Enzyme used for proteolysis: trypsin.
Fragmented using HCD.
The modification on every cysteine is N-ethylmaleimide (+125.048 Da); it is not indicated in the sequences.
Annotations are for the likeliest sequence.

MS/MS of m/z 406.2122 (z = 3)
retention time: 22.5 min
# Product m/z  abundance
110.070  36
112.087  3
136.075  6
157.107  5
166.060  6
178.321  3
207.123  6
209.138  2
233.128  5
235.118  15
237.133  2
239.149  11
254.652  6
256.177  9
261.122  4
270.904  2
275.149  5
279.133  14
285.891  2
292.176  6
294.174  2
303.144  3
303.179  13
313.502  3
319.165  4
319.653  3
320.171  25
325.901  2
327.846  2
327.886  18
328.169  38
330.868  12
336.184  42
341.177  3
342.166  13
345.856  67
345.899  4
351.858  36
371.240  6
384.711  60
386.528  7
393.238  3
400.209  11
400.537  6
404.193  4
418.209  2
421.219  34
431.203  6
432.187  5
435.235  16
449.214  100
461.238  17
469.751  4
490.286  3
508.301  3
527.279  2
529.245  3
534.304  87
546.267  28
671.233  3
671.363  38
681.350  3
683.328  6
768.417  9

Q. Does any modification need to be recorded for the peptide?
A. No, nothing to report.

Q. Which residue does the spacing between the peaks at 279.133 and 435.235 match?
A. gap=156.102; residue=arginine (R); residue mass=156.101

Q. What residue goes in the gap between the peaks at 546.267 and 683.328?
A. The step is 137.061; histidine (H) has residue mass 137.059 and matches it.

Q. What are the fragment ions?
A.
279.133	y2 +PY
435.235	y3 +R
534.304	y4 +V
671.363	y5 +H
336.184	y5²⁺
768.417	y6 +P
384.711	y6²⁺
320.171	b2 +RY
449.214	b3 +E
546.267	b4 +P
683.328	b5 +H
342.166	b5²⁺
469.751	b7²⁺ +VR
261.122	y2-H2O
418.209	y3-NH3
303.144	b2-NH3
431.203	b3-H2O
432.187	b3-NH3
529.245	b4-NH3
461.238	b7-NH3²⁺
292.176	a2
421.219	a3
400.209	precursor-H2O³⁺
400.537	precursor-NH3³⁺
207.123	int(PH-CO)
209.138	int(HV-CO)
235.118	int(PH)
237.133	int(HV)
256.177	int(VR)
393.238	int(HVR)
490.286	int(PHVR)
110.070	immonium H
112.087	immonium R-NH3
136.075	immonium Y

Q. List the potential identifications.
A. RYEPHVRPY
How sure: 99%
Runners-up: -

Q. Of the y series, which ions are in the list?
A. y2, y3, y4, y5 and y6.